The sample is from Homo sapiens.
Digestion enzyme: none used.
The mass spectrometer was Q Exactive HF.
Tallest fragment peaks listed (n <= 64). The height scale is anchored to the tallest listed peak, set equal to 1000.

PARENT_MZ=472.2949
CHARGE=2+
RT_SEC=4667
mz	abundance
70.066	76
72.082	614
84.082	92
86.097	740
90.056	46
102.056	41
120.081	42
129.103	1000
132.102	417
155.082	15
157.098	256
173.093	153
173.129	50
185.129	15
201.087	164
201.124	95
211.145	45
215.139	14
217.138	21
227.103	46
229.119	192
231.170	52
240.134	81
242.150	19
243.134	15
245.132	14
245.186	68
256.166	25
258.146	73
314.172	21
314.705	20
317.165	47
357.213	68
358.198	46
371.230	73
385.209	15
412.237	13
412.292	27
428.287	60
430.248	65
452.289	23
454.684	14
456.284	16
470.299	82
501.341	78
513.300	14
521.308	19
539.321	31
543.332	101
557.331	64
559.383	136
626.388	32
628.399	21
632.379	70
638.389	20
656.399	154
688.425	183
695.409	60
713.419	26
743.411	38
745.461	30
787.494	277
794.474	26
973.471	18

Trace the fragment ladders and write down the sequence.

Converting the precursor at m/z 472.2949 (2+) to neutral mass gives 942.575 Da.

y series (read from the C-terminus; start 19.018, water plus a proton):
y1 132.102: +113.084 = L/I
y2 231.170: +99.068 = V
y 559.383: +328.213 = an unread stretch
y 688.425: +129.042 = E
y 787.494: +99.069 = V
Subtracting the last y ion from MH+: 156.09 = maybe R, or G + V; order not shown

b series, N-terminal residue first, counted from a proton (1.007):
b 157.098: +156.091 = maybe R, or G + V; order not shown
b 256.166: +99.068 = V
b 385.209: +129.043 = E
b 513.300: +128.091 = K
b 626.388: +113.088 = L/I
b 713.419: +87.031 = S
Delta mass, final b ion to full peptide (MH+ minus water): 212.15 = maybe L/I + V; order not shown

Combined: (156.091 Da)VEKLSVL. These steps give only the mass of each gap. L is written for L/I.

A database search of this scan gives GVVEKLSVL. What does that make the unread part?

156.091 = GV (calculated 156.090)
The peptide's calculated mass is 942.575 Da.

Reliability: very strong, 99%
Fragment assignments:
129.103 → a2
86.097 → imm(L/I)
72.082 → imm(V)
132.102 → y1
787.494 → y7
157.098 → b2
229.119 → int(VE)
688.425 → y6
559.383 → y5
201.124 → int(LS)
84.082 → imm(K-NH3)
470.299 → int(VEKL)
240.134 → int(EK-H2O)
371.230 → int(EKL)
258.146 → int(EK)
357.213 → b7^2
428.287 → int(KLSV)
695.409 → b7-H2O
231.170 → y2
173.129 → int(LS-CO)
102.056 → imm(E)
626.388 → b6
713.419 → b7
794.474 → b8-H2O
256.166 → b3
456.284 → int(VVEK)
385.209 → b4
513.300 → b5